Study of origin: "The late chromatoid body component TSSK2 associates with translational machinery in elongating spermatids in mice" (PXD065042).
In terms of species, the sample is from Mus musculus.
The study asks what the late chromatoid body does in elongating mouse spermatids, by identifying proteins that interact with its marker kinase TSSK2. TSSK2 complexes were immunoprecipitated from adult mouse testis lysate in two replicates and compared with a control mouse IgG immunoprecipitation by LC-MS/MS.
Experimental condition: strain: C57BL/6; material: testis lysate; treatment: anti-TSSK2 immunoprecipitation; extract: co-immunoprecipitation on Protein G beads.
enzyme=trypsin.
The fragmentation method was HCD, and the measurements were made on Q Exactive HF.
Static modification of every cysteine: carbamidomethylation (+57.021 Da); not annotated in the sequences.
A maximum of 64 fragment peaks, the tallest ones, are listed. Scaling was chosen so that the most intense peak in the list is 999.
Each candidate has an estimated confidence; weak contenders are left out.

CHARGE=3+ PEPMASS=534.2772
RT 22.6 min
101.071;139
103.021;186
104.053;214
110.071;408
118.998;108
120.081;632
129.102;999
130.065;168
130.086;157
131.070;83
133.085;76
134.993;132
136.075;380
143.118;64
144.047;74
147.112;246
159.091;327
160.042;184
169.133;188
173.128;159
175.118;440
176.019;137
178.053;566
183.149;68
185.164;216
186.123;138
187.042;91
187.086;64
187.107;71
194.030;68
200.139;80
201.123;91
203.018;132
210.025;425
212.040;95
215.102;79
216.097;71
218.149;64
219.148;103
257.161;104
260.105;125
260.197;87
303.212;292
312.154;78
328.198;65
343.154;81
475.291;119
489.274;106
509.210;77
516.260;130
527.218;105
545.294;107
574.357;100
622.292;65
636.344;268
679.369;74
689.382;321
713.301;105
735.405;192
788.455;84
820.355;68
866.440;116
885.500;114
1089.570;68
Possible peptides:
1. GKTDYGLMVFADKR - almost certain
Modifications: none
Molecular formula: C71H113N19O21S
Monoisotopic mass: 1599.8079 Da
Error: +1.2 ppm
Bonds covered: 8 of 13
Taxon: Mus musculus
Neutral mass: 1599.810 Da
Order not shown by the fragments: G1-K2, T3-G6, A11-D12
Peak labels: imm. M (104.053), imm. F (120.081), imm. Y (136.075), y1+ (175.118), b2+ (186.123), y2+ (303.212), y4+ (489.274), b6+ (622.292), y5+ (636.344), y6+ (735.405), y7+ (866.440)